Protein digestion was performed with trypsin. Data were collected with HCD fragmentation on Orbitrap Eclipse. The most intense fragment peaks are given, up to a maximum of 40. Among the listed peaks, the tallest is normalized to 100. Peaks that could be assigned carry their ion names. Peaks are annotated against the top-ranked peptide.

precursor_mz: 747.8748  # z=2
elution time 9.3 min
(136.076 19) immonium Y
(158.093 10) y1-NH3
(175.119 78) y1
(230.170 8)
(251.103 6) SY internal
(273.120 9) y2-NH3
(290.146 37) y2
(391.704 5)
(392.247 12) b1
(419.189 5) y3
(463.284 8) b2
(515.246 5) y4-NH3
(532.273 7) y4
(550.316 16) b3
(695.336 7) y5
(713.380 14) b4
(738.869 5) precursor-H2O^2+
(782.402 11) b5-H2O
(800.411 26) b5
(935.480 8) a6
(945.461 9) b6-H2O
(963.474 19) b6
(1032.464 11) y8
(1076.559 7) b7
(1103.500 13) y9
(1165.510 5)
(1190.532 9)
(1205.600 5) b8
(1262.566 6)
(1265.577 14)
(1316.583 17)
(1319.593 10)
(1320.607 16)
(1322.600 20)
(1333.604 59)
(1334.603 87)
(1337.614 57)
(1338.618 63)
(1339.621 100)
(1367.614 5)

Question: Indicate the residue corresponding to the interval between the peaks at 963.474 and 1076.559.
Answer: gap=113.085; residue=leucine or isoleucine (L/I); residue mass=113.084

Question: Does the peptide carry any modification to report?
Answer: Yes, namely a TMTpro tag on the N-terminus.

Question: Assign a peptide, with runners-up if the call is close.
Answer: [+304.2071]-SASYSYLEDR
Estimated probability: 99%